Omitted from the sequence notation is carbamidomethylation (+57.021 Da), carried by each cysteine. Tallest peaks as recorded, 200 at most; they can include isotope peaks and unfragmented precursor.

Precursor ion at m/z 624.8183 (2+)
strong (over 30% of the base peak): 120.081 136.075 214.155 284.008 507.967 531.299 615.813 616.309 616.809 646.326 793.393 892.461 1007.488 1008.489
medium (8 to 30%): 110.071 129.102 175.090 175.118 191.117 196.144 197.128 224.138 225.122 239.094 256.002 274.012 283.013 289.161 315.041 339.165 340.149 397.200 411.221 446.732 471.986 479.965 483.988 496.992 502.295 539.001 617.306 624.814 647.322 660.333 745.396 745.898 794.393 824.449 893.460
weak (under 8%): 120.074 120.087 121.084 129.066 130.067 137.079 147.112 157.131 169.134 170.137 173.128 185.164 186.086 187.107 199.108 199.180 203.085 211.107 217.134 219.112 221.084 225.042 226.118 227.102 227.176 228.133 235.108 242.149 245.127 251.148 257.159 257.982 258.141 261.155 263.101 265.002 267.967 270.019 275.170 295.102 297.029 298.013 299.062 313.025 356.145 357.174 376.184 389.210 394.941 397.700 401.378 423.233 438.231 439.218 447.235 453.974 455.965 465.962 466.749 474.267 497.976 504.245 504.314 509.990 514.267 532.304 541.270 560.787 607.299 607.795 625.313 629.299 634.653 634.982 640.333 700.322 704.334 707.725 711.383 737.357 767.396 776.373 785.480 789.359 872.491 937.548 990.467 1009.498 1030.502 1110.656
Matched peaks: y1 = 175.118, y2 = 289.161, y4 = 531.299, y5 = 646.326, y6 = 793.393, y6++ = 397.200, y7 = 892.461, y7++ = 446.732, y8 = 1007.488, y8++ = 504.245, y9++ = 560.787, b2 = 242.149, b3 = 357.174, y4-NH3 = 514.267, y5-NH3 = 629.299, y6-NH3 = 776.373, y8-NH3 = 990.467, b2-H2O = 224.138, b2-NH3 = 225.122, b3-H2O = 339.165, b3-NH3 = 340.149, b4-H2O = 438.231, b4-NH3 = 439.218, b6-H2O = 700.322, a2 = 214.155, p-H2O++ = 615.813, p-NH3++ = 616.309, p++ = 624.814, int FD-CO = 235.108, int FD = 263.101, immonium F = 120.081, immonium F isotope = 121.084, y6++ isotope = 397.700, y7++ isotope = 447.235, y4 isotope = 532.304, p-NH3++ isotope = 616.809, p-NH3++ 2nd isotope = 617.306, p++ isotope = 625.313, y6 isotope = 794.393, y7 isotope = 893.460, y8 isotope = 1008.489, y8 2nd isotope = 1009.498
Candidate: QLDVFDNKNR (high, 99%)
Modified residues: none; Explained intensity: 50%; Bond coverage: 8 of 9; From protein: Putative ankyrin repeat domain-containing protein 26-like protein (ANKRD26P1, Q6NSI1); Observed mass: 1247.622 Da; Residues the ladder does not order: N7-K8

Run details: Organism: Homo sapiens. Acquired with HCD fragmentation.